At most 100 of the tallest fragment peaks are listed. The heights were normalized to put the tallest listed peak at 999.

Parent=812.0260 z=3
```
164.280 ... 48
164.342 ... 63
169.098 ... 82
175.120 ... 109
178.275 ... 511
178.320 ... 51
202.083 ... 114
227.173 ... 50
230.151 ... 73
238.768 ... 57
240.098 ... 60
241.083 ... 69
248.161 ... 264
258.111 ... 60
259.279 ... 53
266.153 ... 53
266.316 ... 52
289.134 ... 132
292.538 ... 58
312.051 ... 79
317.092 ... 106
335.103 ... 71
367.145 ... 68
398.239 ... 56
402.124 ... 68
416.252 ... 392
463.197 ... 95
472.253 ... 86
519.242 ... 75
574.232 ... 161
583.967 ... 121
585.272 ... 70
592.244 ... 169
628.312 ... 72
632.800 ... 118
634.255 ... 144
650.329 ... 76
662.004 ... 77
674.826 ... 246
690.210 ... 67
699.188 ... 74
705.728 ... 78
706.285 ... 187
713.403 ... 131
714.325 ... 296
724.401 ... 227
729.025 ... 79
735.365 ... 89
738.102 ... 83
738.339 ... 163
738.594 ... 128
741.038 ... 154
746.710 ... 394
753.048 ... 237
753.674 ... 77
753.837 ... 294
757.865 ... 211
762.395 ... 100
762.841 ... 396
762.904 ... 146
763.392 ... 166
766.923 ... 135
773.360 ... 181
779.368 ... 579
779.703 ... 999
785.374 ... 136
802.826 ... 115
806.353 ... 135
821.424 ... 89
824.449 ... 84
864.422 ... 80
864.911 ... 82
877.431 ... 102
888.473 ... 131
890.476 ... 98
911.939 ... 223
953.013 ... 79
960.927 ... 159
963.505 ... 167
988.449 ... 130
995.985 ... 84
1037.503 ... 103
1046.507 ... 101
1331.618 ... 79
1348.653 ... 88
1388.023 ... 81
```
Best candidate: not identified

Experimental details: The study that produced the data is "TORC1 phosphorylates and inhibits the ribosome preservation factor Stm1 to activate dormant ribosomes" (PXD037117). The study covers Saccharomyces cerevisiae and Homo sapiens. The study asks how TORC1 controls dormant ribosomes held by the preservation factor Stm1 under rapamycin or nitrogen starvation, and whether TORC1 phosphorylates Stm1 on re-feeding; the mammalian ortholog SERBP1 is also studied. Recorded for this sample: extract: phosphopeptides (Fe(III)-IMAC enrichment). Spectra from Orbitrap Fusion Lumos.